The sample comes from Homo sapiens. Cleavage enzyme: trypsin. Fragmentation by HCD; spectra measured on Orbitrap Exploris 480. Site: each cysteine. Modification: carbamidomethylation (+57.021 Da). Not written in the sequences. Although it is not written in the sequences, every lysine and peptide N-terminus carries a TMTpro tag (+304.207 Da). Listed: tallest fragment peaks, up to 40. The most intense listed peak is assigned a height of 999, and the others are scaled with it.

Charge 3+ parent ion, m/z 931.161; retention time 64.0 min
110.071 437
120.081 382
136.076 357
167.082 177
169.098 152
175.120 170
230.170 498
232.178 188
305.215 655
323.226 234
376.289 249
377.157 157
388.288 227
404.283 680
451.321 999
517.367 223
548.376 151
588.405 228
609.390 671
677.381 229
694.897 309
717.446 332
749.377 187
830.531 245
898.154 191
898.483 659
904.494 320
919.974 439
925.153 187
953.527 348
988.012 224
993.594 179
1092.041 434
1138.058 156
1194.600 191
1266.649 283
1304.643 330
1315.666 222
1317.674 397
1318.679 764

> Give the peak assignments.
y1 451.321
y3 609.390
y7 953.527
y12++ 749.377
y19++ 1138.058
y20++ 1194.600
b1 404.283
b2 517.367
b3 588.405
b4 717.446
b5 830.531
b6 993.594
b14++ 919.974
b18++ 1092.041
a1 376.289
prec-H2O+++ 925.153
Imm-Y 136.076
whole tag 305.215

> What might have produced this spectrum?
VLAELYVSDREGSDATGDGTK [confident, 99%]

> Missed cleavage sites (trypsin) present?
1, C-terminal to R10.

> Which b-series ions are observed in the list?
b1, b2, b3, b4, b5, b6, b14 and b18.